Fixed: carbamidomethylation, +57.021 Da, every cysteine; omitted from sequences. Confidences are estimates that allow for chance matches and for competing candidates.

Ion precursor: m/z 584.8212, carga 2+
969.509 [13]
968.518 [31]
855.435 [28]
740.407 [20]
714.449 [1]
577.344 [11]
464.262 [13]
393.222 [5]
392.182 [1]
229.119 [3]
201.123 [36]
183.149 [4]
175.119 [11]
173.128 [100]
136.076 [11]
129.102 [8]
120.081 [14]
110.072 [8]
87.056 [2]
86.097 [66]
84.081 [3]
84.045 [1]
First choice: SILDYLAFAR
Estimated confidence: moderate
Not ruled out: SIIDYLAFAR, very low
Neutral mass: 1167.628 Da
Fragment annotation, taking the likeliest candidate: 86.097 is imm L/I | 120.081 is imm F | 136.076 is imm Y | 173.128 is a2 | 175.119 is y1 | 201.123 is b2 | 229.119 is internal LD | 392.182 is internal LDY | 393.222 is y3 | 464.262 is y4 | 577.344 is y5 | 740.407 is y6 | 855.435 is y7 | 968.518 is y8

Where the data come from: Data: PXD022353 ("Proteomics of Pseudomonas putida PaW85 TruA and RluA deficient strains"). Organism(s): Pseudomonas putida KT2440. Experimental condition: strain: PaW85 (KT2440 isogenic); material: whole cells; genotype: truA deletion; medium: M9 glucose + casamino acids; time: mid-log phase. The peptides come from proteins digested with trypsin. Instrument | LTQ Orbitrap XL.